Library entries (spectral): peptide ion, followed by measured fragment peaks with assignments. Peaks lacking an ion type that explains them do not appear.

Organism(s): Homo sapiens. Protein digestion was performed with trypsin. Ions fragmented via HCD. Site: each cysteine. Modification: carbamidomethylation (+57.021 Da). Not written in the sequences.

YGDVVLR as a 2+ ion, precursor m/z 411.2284
136.076	100	imm(Y)
175.119	19	y1
193.097	6	a2
221.092	17	b2
272.125	3	internal GDV
288.203	7	y2
336.120	14	b3
387.270	24	y3
486.337	27	y4
601.367	31	y5
658.389	41	y6
Estimated confidence: almost certain, 99%